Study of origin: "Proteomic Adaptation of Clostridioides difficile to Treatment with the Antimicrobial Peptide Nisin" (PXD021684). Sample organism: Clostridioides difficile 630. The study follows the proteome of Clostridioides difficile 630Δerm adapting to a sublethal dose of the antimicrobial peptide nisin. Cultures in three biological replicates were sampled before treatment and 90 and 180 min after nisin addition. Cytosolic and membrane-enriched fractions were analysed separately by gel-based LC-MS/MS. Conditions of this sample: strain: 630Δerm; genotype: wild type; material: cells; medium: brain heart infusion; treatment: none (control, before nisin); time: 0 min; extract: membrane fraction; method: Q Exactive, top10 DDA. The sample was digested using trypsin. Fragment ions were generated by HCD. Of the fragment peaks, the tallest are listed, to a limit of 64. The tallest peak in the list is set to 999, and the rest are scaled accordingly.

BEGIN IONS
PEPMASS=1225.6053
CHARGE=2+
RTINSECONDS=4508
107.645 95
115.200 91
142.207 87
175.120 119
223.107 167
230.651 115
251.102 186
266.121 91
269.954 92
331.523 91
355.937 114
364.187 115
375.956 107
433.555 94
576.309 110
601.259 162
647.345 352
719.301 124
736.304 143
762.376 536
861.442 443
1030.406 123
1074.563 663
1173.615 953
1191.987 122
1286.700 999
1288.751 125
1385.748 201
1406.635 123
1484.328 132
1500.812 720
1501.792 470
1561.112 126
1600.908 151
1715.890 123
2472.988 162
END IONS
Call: SYLENEDVDVIVNVVDASNLSR (confidence 0.99)
PTMs: none | Calculated mass: 2449.1973 Da | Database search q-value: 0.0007 | Protein match: Ferrous iron transport protein B (feoB2, Q180B7) | Organism: Clostridioides difficile | Measured neutral mass: 2449.196 Da
Ions assigned: 175.120 (y_1) | 576.309 (y_5) | 647.345 (y_6) | 762.376 (y_7) | 861.442 (y_8) | 1074.563 (y_10) | 1173.615 (y_11) | 1286.700 (y_12) | 1385.748 (y_13) | 1500.812 (y_14) | 251.102 (b_2) | 364.187 (b_3) | 736.304 (b_6) | 719.301 (b_6-17) | 223.107 (a_2)